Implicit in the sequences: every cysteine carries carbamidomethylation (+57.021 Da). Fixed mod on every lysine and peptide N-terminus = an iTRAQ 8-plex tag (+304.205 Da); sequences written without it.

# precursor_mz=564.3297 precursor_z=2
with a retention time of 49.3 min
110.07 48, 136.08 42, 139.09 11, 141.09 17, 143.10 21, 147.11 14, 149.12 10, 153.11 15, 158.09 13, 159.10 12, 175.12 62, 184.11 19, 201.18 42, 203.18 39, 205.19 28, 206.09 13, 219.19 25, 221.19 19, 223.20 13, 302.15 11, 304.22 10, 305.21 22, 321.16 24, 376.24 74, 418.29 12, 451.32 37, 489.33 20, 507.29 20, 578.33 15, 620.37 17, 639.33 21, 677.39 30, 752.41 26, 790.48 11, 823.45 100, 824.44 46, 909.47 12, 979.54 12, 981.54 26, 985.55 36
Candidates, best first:
1) ALMGLYR, 0.99
Formula: C44[13C]7H86N13[15N]O12S
Calculated mass: 1126.6476 Da
Share of listed intensity explained: 34%
Bonds covered: 6 of 6
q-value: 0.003
Peak assignments: 175.12 = y1 +R, 639.33 = y5, 752.41 = y6 +L, 376.24 = b1 +A, 489.33 = b2 +L, 620.37 = b3 +M, 677.39 = b4 +G, 790.48 = b5 +L, 158.09 = y1-NH3, 321.16 = y2-NH3, 302.15 = internal LMG, 136.08 = Y immonium

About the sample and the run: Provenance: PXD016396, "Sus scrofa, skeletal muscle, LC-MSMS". The sample was taken from Sus scrofa domesticus. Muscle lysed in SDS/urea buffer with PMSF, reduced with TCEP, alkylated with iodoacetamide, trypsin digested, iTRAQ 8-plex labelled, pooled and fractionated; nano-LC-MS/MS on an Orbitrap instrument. Sample details: run type: fraction series; strain: Duroc x Landrace x Large White crossbred; material: longissimus dorsi skeletal muscle; multiplexed diets: control (1.31% lysine), lysine deficiency (0.83% lysine), lysine rescue, pooled reference; fraction: 14. The sample was digested using trypsin. Data were collected with HCD fragmentation on Orbitrap Fusion.